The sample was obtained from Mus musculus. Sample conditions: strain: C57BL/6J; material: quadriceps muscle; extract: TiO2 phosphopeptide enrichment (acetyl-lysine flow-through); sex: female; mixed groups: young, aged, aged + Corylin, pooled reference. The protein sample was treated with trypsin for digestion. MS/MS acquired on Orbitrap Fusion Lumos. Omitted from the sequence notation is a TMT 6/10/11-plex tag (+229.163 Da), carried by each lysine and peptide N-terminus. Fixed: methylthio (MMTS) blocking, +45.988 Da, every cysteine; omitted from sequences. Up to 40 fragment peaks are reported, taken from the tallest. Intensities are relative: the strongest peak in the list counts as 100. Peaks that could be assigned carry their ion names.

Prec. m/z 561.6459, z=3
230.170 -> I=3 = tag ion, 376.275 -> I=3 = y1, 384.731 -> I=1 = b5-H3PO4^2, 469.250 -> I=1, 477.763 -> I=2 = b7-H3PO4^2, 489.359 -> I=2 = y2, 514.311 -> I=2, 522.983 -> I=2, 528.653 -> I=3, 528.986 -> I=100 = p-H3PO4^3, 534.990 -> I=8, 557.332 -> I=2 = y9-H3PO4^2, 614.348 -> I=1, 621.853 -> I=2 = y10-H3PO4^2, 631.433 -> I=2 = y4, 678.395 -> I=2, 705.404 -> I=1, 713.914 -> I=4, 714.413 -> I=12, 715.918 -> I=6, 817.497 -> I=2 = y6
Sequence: IEGT(+79.97)RGEAALK (firm, 99%)
Modified residues: phosphorylation on T4
Calculated mass: 1681.9170 Da
Precursor error: -0.7 ppm
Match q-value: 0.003
Stretches of unproven order: I1-R5, G6-E7